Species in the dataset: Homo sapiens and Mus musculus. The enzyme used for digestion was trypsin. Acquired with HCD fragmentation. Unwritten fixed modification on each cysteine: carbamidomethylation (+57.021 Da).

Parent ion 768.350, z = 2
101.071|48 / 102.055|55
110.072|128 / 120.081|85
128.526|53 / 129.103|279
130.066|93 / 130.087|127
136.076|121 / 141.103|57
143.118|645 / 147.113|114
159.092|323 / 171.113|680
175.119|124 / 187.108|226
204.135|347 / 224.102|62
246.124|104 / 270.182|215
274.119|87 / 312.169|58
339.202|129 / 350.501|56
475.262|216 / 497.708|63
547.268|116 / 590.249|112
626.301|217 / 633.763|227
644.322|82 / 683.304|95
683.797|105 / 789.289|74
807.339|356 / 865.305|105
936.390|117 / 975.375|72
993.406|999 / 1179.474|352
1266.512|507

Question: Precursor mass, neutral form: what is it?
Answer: In daltons, 1534.685, from (m/z − 1.00728) × 2.

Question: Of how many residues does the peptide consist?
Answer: 14 residues in total.

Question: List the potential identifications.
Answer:
- GIVSWGEGCDRDGK, probability 0.99

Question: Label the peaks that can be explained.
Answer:
102.055: imm. E
129.103: y1-H2O
130.087: y1-NH3
143.118: a2
147.113: y1
159.092: imm. W
171.113: b2
187.108: y2-NH3
204.135: y2
246.124: internal-SW-CO
270.182: b3
274.119: internal-SW
339.202: b4-H2O
475.262: y4
590.249: y10++
633.763: y11++
683.304: y12++
807.339: y7
936.390: y8
993.406: y9
1179.474: y10
1266.512: y11

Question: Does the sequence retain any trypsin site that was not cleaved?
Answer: The enzyme failed to cut after R11, giving a count of 1.

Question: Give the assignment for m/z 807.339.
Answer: Peak at m/z 807.339, assigned y7: the last 7 residues (GCDRDGK), charge 1+.

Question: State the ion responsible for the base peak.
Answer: Identity of m/z 993.406: y9 - the last 9 residues (GEGCDRDGK), charge 1+.

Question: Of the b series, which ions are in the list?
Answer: b2 and b3.